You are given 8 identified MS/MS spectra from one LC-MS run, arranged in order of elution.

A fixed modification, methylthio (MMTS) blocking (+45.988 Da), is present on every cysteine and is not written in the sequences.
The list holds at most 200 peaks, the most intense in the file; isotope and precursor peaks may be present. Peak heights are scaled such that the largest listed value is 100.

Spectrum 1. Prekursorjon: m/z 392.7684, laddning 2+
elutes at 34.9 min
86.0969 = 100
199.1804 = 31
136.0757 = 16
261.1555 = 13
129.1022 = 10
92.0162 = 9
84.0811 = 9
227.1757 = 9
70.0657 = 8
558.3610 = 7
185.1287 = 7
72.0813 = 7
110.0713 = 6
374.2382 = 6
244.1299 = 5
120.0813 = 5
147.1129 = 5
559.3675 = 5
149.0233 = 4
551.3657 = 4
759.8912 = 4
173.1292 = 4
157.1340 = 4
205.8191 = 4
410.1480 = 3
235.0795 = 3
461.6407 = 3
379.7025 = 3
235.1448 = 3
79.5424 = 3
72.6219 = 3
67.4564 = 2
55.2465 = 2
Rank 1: LLLAINK (prob. 90%)
Matched peaks:
* 147.1129 = y1
* 261.1555 = y2
* 374.2382 = y3
* 558.3610 = y5
* 227.1757 = b2
* 129.1022 = y1-18
* 244.1299 = y2-17
* 199.1804 = a2
* 157.1340 = LA-28 internal
* 185.1287 = LA internal
* 84.0811 = immonium K-17
* 86.0969 = immonium L/I
* 559.3675 = y5 M+1

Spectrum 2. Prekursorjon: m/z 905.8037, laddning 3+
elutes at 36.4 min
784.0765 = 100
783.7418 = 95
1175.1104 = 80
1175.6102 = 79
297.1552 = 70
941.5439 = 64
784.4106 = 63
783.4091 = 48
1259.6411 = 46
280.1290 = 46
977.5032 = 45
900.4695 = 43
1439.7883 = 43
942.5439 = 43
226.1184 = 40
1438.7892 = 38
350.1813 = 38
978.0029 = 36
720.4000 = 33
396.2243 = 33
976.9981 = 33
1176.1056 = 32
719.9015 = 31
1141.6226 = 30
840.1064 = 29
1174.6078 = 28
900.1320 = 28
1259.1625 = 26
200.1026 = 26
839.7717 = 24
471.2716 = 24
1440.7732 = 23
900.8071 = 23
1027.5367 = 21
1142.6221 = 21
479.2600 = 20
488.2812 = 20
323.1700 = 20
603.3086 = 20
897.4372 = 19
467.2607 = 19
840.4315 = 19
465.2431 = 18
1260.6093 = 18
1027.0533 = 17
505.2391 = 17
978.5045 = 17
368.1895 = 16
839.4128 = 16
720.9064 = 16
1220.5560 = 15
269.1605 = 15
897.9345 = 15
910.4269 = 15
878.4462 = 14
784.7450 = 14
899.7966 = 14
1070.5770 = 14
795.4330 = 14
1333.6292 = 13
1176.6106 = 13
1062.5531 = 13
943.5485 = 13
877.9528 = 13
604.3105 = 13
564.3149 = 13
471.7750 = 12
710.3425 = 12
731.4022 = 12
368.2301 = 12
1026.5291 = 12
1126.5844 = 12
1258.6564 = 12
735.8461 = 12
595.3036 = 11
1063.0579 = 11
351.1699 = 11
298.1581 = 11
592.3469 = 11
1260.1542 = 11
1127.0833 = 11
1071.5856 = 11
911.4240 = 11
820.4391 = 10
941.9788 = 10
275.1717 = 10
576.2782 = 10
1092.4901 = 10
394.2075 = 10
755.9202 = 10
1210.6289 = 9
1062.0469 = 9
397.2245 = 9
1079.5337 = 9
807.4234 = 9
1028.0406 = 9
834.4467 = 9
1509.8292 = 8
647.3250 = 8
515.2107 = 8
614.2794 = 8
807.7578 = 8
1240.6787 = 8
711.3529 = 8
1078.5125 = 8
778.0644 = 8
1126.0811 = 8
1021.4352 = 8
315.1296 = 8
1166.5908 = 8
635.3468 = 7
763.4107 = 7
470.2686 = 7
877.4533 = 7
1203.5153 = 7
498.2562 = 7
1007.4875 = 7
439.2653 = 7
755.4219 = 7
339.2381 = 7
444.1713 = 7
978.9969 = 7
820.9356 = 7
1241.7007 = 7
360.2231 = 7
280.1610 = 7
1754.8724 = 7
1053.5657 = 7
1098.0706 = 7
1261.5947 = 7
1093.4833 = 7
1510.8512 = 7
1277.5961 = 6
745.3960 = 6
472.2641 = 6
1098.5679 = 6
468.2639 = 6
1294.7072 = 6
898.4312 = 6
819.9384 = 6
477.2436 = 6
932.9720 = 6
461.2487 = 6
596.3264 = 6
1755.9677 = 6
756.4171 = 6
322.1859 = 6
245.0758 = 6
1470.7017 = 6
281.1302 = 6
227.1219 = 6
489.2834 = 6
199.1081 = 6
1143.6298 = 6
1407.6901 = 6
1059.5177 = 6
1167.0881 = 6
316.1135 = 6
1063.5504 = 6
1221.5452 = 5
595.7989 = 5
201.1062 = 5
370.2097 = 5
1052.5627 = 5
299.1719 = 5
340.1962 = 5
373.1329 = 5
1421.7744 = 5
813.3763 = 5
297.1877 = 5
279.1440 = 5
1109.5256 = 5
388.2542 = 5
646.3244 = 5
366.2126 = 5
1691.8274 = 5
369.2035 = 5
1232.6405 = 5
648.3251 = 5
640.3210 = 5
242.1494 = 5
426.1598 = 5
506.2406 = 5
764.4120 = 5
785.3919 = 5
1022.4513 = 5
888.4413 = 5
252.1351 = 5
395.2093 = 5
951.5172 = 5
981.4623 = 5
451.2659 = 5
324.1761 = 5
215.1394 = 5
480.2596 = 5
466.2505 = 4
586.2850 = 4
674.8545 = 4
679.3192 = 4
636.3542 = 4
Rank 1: QAPAPGAAVAQDEAPTVAEPLKDQNVK (prob. 99%)
Species: Diaphorina citri
Matched peaks:
* 360.2231 = y3
* 488.2812 = y4
* 603.3086 = y5
* 731.4022 = y6
* 366.2126 = y6^2
* 941.5439 = y8
* 471.2716 = y8^2
* 1070.5770 = y9
* 1141.6226 = y10
* 1240.6787 = y11
* 1438.7892 = y13
* 719.9015 = y13^2
* 1509.8292 = y14
* 755.4219 = y14^2
* 819.9384 = y15^2
* 877.4533 = y16^2
* 976.9981 = y18^2
* 1026.5291 = y19^2
* 1062.0469 = y20^2
* 1126.0811 = y22^2
* 1174.6078 = y23^2
* 1258.6564 = y25^2
* 200.1026 = b2
* 297.1552 = b3
* 368.1895 = b4
* 465.2431 = b5
* 763.4107 = b9
* 834.4467 = b10
* 1277.5961 = b14
* 470.2686 = y4-18
* 586.2850 = y5-17
* 1052.5627 = y9-18
* 1053.5657 = y9-17
* 1421.7744 = y13-17
* 932.9720 = y17-17^2
* 279.1440 = b3-18
* 280.1290 = b3-17
* 350.1813 = b4-18
* 351.1699 = b4-17
* 505.2391 = b6-17
* 576.2782 = b7-17
* 646.3244 = b8-18
* 647.3250 = b8-17
* 745.3960 = b9-18
* 1059.5177 = b12-18
* 269.1605 = a3
* 340.1962 = a4
* 899.7966 = prec-18^3
* 900.1320 = prec-17^3
* 199.1081 = PT internal
* 226.1184 = APG internal
* 242.1494 = AAV internal
* 245.0758 = DE internal
* 299.1719 = VAQ internal
* 315.1296 = AQD internal
* 316.1135 = DEA internal
* 323.1700 = PAPG internal
* 339.2381 = PLK internal
* 370.2097 = AVAQ internal
* 373.1329 = QDE internal
* 394.2075 = PAPGA internal
* 396.2243 = PGAAV internal
* 444.1713 = AQDE internal
* 467.2607 = PGAAVA internal
* 498.2562 = PTVAE internal
* 595.3036 = PTVAEP internal
* 201.1062 = b2 M+1
* 227.1219 = APG internal M+1
* 281.1302 = b3-17 M+1
* 298.1581 = b3 M+1
* 324.1761 = PAPG internal M+1
* 395.2093 = PAPGA internal M+1
* 397.2245 = PGAAV internal M+1
* 466.2505 = b5 M+1
* 468.2639 = PGAAVA internal M+1
* 471.7750 = y8^2 M+1
* 489.2834 = y4 M+1
* 506.2406 = b6-17 M+1
* 604.3105 = y5 M+1
* 648.3251 = b8-17 M+1
* 755.9202 = y14^2 M+1
* 756.4171 = y14^2 M+2
* 764.4120 = b9 M+1
* 820.4391 = y15^2 M+1
* 820.9356 = y15^2 M+2
* 877.9528 = y16^2 M+1
* 900.4695 = prec-17^3 M+1
* 900.8071 = prec-17^3 M+2
* 942.5439 = y8 M+1
* 943.5485 = y8 M+2
* 977.5032 = y18^2 M+1
* 978.0029 = y18^2 M+2
* 978.5045 = y18^2 M+3
* 1062.5531 = y20^2 M+1
* 1063.0579 = y20^2 M+2
* 1063.5504 = y20^2 M+3
* 1071.5856 = y9 M+1
* 1126.5844 = y22^2 M+1
* 1127.0833 = y22^2 M+2
* 1142.6221 = y10 M+1
* 1143.6298 = y10 M+2
* 1259.1625 = y25^2 M+1
* 1439.7883 = y13 M+1
Looks chimeric with: EIVHIQAGQCGNQIGAK [z=2] - y3 275.1717, y4 388.2542, b4 479.2600, b5 592.3469, b6 720.4000, y11 1092.4901, y12 1220.5560, y13 1333.6292

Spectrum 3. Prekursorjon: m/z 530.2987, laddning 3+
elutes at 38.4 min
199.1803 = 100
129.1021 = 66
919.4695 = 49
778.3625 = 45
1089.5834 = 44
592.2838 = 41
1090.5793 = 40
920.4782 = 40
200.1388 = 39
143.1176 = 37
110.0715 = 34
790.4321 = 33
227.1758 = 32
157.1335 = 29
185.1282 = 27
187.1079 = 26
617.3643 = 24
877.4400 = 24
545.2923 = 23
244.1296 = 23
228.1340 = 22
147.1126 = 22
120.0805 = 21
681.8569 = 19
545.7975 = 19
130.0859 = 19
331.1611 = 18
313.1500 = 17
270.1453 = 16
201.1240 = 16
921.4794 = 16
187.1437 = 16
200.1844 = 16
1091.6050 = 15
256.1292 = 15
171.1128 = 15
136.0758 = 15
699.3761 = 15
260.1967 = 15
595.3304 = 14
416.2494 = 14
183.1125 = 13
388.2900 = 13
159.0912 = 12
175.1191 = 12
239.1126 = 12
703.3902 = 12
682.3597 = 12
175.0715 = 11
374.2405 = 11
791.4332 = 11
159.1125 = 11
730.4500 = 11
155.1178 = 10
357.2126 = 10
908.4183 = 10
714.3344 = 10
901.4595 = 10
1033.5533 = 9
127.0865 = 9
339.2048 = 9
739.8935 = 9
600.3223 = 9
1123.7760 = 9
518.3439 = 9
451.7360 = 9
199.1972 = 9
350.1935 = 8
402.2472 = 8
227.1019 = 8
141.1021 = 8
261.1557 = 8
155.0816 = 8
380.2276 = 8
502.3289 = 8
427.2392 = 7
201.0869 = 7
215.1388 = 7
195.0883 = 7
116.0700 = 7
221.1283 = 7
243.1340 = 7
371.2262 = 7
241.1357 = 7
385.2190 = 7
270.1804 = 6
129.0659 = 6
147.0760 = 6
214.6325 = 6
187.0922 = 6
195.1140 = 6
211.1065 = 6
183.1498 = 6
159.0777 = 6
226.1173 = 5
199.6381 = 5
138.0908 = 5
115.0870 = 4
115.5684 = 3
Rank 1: ILSSVGIESDAEKLK (prob. 99%)
Species: Diaphorina citri
Matched peaks:
* 147.1126 = y1
* 260.1967 = y2
* 388.2900 = y3
* 703.3902 = y6
* 790.4321 = y7
* 919.4695 = y8
* 1089.5834 = y10
* 545.2923 = y10^2
* 681.8569 = y13^2
* 227.1758 = b2
* 129.1021 = y1-18
* 130.0859 = y1-17
* 901.4595 = y8-18
* 199.1803 = a2
* 226.1173 = SVG-18 internal
* 244.1296 = SVG internal
* 270.1804 = VGI internal
* 331.1611 = SSVG internal
* 357.2126 = SVGI internal
* 371.2262 = EKL internal
* 545.7975 = y10^2 M+1
* 682.3597 = y13^2 M+1
* 791.4332 = y7 M+1
* 920.4782 = y8 M+1
* 921.4794 = y8 M+2
* 1090.5793 = y10 M+1

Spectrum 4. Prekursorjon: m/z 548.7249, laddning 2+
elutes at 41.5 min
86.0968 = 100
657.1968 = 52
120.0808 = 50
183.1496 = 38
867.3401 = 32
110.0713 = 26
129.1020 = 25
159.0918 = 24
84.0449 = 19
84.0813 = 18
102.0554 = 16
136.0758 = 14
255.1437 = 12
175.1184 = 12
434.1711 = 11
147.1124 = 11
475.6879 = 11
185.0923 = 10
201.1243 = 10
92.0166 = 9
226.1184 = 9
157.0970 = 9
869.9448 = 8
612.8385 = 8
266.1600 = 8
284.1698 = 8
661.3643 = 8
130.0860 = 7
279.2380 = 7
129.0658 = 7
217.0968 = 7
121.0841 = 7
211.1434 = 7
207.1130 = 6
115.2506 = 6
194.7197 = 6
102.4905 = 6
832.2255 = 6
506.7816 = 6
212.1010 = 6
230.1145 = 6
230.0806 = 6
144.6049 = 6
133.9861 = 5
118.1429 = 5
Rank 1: GATPICSCPR (prob. 90%)
Species: Diaphorina citri
Matched peaks:
* 175.1184 = y1
* 657.1968 = y5
* 867.3401 = y7
* 434.1711 = y7^2
* 129.0658 = b2
* 230.1145 = b3
* 255.1437 = y2-17
* 475.6879 = y8-18^2
* 212.1010 = b3-18
* 86.0968 = immonium L/I

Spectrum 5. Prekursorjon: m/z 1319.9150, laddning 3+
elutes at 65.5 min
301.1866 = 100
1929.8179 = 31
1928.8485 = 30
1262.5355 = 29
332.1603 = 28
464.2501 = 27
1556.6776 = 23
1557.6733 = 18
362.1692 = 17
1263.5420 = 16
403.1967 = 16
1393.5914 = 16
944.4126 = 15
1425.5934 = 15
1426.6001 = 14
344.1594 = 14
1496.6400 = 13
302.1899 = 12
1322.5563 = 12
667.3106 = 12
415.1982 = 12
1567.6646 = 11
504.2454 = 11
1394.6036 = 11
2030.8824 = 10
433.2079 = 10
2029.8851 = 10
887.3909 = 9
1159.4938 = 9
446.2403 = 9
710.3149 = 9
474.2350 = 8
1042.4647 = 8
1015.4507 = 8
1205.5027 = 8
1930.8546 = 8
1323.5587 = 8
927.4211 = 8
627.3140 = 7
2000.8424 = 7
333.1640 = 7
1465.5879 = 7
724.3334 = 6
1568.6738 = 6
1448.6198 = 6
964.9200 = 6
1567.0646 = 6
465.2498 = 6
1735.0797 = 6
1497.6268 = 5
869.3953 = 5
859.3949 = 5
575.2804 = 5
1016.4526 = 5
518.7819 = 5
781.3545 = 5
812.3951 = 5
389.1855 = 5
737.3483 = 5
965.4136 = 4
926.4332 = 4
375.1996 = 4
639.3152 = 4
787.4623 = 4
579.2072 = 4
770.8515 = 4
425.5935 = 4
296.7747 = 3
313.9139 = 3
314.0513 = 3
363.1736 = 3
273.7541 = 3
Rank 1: AYPYTAGYGAYSGAYPYAAAPYTAAYGYDDGQYYPGK (prob. 95%)
Species: Diaphorina citri
Matched peaks:
* 301.1866 = y3
* 464.2501 = y4
* 627.3140 = y5
* 812.3951 = y7
* 927.4211 = y8
* 1042.4647 = y9
* 1205.5027 = y10
* 1262.5355 = y11
* 1425.5934 = y12
* 1496.6400 = y13
* 1567.6646 = y14
* 1928.8485 = y17
* 964.9200 = y17^2
* 332.1603 = b3
* 667.3106 = b6
* 724.3334 = b7
* 887.3909 = b8
* 944.4126 = b9
* 1015.4507 = b10
* 1322.5563 = b13
* 1393.5914 = b14
* 1556.6776 = b15
* 2029.8851 = b20
* 446.2403 = y4-18
* 869.3953 = b8-18
* 639.3152 = a6
* 859.3949 = a8
* 344.1594 = PYT-18 internal
* 362.1692 = PYT internal
* 403.1967 = PYAA internal
* 433.2079 = PYTA internal
* 474.2350 = PYAAA internal
* 504.2454 = PYTAA internal
* 302.1899 = y3 M+1
* 333.1640 = b3 M+1
* 363.1736 = PYT internal M+1
* 465.2498 = y4 M+1
* 965.4136 = y17^2 M+1
* 1016.4526 = b10 M+1
* 1263.5420 = y11 M+1
* 1323.5587 = b13 M+1
* 1394.6036 = b14 M+1
* 1426.6001 = y12 M+1
* 1557.6733 = b15 M+1
* 1568.6738 = y14 M+1
* 2030.8824 = b20 M+1

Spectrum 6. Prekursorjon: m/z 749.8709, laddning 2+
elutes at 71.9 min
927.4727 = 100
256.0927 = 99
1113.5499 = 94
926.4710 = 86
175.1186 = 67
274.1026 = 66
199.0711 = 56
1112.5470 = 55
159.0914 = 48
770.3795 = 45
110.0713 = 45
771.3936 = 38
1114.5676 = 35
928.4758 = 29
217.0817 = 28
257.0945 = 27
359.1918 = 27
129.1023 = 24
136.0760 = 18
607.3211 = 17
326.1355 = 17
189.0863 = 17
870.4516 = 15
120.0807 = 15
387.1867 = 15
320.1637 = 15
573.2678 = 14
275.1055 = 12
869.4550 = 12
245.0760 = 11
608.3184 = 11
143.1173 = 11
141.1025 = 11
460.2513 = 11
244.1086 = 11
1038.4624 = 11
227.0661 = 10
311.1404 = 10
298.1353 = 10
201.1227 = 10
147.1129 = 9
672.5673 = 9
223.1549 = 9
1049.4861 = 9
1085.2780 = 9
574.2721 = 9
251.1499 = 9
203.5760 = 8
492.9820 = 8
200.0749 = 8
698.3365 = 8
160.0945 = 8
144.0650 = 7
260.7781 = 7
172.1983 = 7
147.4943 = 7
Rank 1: DTGLWGVYFVADR (prob. 99%)
Matched peaks:
* 175.1186 = y1
* 460.2513 = y4
* 607.3211 = y5
* 770.3795 = y6
* 869.4550 = y7
* 926.4710 = y8
* 1112.5470 = y9
* 217.0817 = b2
* 274.1026 = b3
* 387.1867 = b4
* 573.2678 = b5
* 199.0711 = b2-18
* 256.0927 = b3-18
* 189.0863 = a2
* 359.1918 = a4
* 244.1086 = WG internal
* 311.1404 = YF internal
* 120.0807 = immonium F
* 136.0760 = immonium Y
* 159.0914 = immonium W
* 160.0945 = immonium W M+1
* 200.0749 = b2-18 M+1
* 257.0945 = b3-18 M+1
* 275.1055 = b3 M+1
* 574.2721 = b5 M+1
* 927.4727 = y8 M+1
* 928.4758 = y8 M+2

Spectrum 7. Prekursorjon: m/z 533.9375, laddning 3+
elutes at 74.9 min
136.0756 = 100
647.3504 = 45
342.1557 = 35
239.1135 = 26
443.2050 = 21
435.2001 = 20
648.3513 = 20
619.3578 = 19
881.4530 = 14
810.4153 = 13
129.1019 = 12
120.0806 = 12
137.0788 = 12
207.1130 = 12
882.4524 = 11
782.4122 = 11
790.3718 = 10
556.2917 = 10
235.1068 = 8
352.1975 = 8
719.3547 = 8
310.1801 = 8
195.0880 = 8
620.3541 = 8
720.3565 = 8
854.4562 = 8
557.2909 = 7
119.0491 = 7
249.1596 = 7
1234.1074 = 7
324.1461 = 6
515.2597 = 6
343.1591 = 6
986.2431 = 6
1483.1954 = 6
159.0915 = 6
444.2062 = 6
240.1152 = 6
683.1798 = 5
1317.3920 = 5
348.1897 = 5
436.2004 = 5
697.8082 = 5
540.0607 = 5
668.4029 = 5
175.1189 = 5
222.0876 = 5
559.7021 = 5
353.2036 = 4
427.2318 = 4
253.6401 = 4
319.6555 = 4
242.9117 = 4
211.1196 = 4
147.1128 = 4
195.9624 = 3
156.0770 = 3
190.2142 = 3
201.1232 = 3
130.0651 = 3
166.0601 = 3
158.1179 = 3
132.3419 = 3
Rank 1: YRDVLYAYITHW (prob. 99%)
Species: Diaphorina citri
Matched peaks:
* 342.1557 = y2
* 443.2050 = y3
* 556.2917 = y4
* 719.3547 = y5
* 435.2001 = b3
* 647.3504 = b5
* 810.4153 = b6
* 881.4530 = b7
* 324.1461 = y2-18
* 619.3578 = a5
* 207.1130 = YA-28 internal
* 211.1196 = TH-28 internal
* 235.1068 = YA internal
* 239.1135 = TH internal
* 348.1897 = LYA internal
* 352.1975 = ITH internal
* 515.2597 = YITH internal
* 136.0756 = immonium Y
* 159.0915 = immonium W
* 137.0788 = immonium Y M+1
* 240.1152 = TH internal M+1
* 343.1591 = y2 M+1
* 436.2004 = b3 M+1
* 444.2062 = y3 M+1
* 557.2909 = y4 M+1
* 648.3513 = b5 M+1
* 882.4524 = b7 M+1

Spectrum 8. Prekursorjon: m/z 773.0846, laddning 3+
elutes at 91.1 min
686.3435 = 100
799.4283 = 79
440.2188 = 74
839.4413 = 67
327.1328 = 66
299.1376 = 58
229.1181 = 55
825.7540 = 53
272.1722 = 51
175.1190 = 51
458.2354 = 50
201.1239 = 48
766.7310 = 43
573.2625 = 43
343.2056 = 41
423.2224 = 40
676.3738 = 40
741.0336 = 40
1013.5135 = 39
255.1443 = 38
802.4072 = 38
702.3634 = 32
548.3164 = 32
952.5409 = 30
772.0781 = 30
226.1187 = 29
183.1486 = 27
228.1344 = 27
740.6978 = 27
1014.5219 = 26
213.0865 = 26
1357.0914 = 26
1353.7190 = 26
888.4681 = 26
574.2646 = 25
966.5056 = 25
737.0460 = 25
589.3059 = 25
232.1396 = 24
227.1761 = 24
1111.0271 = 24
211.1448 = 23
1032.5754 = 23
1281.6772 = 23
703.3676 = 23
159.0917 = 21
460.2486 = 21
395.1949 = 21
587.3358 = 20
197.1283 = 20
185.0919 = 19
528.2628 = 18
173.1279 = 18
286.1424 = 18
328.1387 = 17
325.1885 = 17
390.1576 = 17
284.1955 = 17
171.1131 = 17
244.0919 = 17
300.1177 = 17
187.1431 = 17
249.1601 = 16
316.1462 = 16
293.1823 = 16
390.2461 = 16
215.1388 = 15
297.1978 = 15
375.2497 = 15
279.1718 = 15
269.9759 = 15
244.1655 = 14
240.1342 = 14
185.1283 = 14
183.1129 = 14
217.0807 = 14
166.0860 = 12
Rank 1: YYILPDSLPLETLLIDDAPR (prob. 90%)
Species: Diaphorina citri
Matched peaks:
* 175.1190 = y1
* 272.1722 = y2
* 343.2056 = y3
* 458.2354 = y4
* 573.2625 = y5
* 686.3435 = y6
* 799.4283 = y7
* 327.1328 = b2
* 440.2188 = b3
* 255.1443 = y2-17
* 299.1376 = a2
* 300.1177 = PDS internal
* 328.1387 = b2 M+1
* 574.2646 = y5 M+1

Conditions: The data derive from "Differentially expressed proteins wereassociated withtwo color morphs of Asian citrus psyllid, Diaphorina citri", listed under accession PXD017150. Derived from Diaphorina citri. The study compares protein profiles of blue and non-blue (gray and yellow) color morphs of the Asian citrus psyllid, which differ in flight capacity and in how efficiently they transmit the Huanglongbing-associated bacterium. It also asks how infection with that bacterium changes the abundance of immunity-related proteins in each morph. Whole psyllids cryoground, TCA/acetone precipitation, urea/TEAB resuspension, DTT reduction, MMTS alkylation, trypsin digestion, MCX SPE cleanup; LC-MS/MS on a Q Exactive. Cleaved with trypsin. Spectra were acquired on Q Exactive.